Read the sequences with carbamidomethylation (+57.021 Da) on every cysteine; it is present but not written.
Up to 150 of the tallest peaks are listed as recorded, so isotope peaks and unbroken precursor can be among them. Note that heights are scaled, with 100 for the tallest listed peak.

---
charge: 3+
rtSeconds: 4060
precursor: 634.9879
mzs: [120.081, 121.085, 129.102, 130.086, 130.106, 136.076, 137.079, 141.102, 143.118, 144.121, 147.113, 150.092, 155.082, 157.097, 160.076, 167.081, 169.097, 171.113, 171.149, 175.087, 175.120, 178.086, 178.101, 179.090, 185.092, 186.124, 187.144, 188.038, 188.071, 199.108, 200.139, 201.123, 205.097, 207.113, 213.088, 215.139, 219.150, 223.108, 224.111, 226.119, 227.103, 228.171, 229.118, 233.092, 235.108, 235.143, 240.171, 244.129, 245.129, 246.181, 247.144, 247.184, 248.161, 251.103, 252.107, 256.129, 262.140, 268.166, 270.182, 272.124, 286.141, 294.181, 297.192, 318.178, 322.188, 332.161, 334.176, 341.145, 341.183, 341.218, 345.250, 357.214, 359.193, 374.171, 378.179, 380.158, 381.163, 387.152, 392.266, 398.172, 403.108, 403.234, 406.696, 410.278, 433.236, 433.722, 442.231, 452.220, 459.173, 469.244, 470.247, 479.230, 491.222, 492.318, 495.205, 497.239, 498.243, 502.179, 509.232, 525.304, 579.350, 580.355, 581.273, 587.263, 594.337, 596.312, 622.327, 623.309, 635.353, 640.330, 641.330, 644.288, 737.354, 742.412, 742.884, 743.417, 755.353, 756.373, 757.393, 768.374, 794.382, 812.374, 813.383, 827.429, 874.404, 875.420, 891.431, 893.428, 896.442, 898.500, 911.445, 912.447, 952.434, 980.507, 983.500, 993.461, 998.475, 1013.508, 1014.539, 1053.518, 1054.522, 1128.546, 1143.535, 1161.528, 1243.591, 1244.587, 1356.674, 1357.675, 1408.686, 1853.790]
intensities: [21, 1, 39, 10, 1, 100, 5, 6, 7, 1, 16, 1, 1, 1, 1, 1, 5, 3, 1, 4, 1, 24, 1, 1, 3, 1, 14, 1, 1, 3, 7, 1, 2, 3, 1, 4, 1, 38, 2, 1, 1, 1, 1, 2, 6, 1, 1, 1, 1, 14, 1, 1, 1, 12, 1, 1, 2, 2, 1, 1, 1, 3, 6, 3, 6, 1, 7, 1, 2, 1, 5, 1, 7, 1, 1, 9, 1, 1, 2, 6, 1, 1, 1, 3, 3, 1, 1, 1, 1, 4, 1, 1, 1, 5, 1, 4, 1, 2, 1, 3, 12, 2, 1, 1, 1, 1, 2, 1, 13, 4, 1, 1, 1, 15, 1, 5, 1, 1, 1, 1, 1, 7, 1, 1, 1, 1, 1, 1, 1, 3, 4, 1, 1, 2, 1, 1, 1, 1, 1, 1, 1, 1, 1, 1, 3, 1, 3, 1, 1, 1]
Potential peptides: {"YSPAKLDDDGVYSFVVK": 0.99}
Modifications: none
Error: +0.4 ppm
Bond coverage: 12 of 16
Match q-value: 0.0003
Species: Treponema denticola
Neutral mass: 1901.942 Da
Stretches of unproven order: Y1-S2, P3-A4, G10-V11
Fragment matches:
120.081 immonium F
121.085 immonium F isotope
129.102 y1-H2O
130.086 y1-NH3
130.106 y1-H2O isotope
136.076 immonium Y
137.079 immonium Y isotope
141.102 int PA-CO
147.113 y1
157.097 int GV
167.081 int SP-H2O
169.097 int PA
185.092 int SP
200.139 int AK
201.123 int LD-CO
207.113 int SF-CO
219.150 int FV-CO
223.108 a2
224.111 a2 isotope
228.171 y2-H2O
229.118 int LD
233.092 b2-H2O
235.108 int SF
246.181 y2
247.144 int FV
247.184 y2 isotope
251.103 b2
252.107 b2 isotope
256.129 int SPA
272.124 int DGV
297.192 int PAK
334.176 int SFV
345.250 y3
357.214 int KLD
380.158 int YSF-H2O
381.163 int YSF-H2O isotope
387.152 int DDGV
398.172 int YSF
403.108 int DDDG
410.278 int PAKL
459.173 int LDDD
492.318 y4
497.239 int VYSF
498.243 int VYSF isotope
525.304 int PAKLD
579.350 y5
580.355 y5 isotope
581.273 b11²⁺
640.330 int PAKLDD
641.330 int PAKLDD isotope
742.412 y6
742.884 y13²⁺
743.417 y6 isotope
757.393 b7-H2O
898.500 y8
1128.546 y10
1143.535 b11-H2O
1243.591 y11
1244.587 y11 isotope
1356.674 y12
1357.675 y12 isotope

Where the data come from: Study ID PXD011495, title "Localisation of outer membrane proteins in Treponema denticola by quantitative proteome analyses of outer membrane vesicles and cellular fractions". The sample originates from Treponema denticola ATCC 35405. Recorded for this sample: strain: ATCC 35405. Digestion protease: trypsin. Spectrometer: Q Exactive.